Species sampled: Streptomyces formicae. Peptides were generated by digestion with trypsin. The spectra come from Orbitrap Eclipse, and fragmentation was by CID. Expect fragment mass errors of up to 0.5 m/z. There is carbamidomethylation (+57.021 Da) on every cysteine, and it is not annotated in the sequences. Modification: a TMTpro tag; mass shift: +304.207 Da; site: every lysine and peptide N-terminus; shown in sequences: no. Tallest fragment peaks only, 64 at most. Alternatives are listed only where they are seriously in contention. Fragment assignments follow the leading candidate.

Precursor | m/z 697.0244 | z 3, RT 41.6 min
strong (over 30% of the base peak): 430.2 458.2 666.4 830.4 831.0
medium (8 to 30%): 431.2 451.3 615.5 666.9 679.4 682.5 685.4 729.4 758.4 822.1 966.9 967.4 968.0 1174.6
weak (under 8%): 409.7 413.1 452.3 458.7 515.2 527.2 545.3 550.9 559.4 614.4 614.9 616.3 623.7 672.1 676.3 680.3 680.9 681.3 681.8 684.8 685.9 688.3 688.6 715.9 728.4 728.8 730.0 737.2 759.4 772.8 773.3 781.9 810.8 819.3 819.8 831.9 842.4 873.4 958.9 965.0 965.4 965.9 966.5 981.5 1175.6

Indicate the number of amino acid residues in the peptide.
Residue count: 17.

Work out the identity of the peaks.
430.2 is y4, 431.2 is y4 13C, 458.2 is b6^2, 545.3 is y5, 615.5 is b3, 666.4 is b10^2, 715.9 is b11^2, 758.4 is y7, 759.4 is y7 13C, 830.4 is b13^2, 873.4 is y8, 1174.6 is y11, 1175.6 is y11 13C

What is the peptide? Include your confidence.
RPGGQDSTLDVNDTGPR
How sure: very high, 99%

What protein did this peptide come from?
N-acetylmuramoyl-L-alanine amidase (KY5_7686c, A0A291QMJ0), residues 504 to 520.

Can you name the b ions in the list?
b3, b6, b10, b11 and b13.

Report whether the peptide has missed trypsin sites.
Missed sites: 0.

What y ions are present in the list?
y4, y5, y7, y8 and y11.